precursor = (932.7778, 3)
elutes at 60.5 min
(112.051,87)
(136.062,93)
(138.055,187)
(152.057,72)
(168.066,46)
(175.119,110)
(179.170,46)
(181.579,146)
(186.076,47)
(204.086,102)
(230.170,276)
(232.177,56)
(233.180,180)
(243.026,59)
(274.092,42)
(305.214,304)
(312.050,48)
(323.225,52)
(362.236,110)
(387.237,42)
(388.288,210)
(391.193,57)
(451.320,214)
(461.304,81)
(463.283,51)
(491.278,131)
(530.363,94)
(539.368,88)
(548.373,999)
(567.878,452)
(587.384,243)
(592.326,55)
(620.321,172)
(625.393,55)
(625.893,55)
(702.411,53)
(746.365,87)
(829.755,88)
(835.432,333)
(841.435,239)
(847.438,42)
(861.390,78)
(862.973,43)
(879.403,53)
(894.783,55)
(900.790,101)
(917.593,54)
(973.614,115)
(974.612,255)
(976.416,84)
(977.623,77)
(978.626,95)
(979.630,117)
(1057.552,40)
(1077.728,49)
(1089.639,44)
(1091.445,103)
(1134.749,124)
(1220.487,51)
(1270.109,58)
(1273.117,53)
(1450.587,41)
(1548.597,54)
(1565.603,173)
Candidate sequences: {"(tmtpro)-GEEGS(ph)DDDETENGPK(tmtpro)PK(tmtpro)": 0.90}
Mods: a TMTpro tag on the N-terminus, phosphorylation on S5, a TMTpro tag on K15 and a TMTpro tag on K17
Elemental formula: C95[13C]21H186N23[15N]6O47P
Precursor mass error: -7.3 ppm
Protein match: RNA polymerase-associated protein CTR9 homolog (CTR9, Q6PD62)
Protein's organism: Homo sapiens
Observed mass: 2795.312 Da
Ions assigned: 548.373 (y2), 567.878 (y5++), 305.214 (intact tag), 587.384 (int. GPK(tmtpro)), 451.320 (y1), 620.321 (b3), 491.278 (b2), 1134.749 (y5), 362.236 (b1), 1091.445 (b8-H3PO4), 530.363 (y2-H2O), 539.368 (y4++), 746.365 (b5-H3PO4), 976.416 (b7-H3PO4), 861.390 (b6-H3PO4), 592.326 (a3), 1220.487 (b9-H3PO4), 463.283 (a2), 1077.728 (y4), 1450.587 (b11-H3PO4)

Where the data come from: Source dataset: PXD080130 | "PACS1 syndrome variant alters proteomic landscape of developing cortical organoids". Biological source: Homo sapiens. Experimental condition: material: cortical organoids. The protease used was trypsin. Instrument = Orbitrap Fusion Lumos; fragmentation = HCD.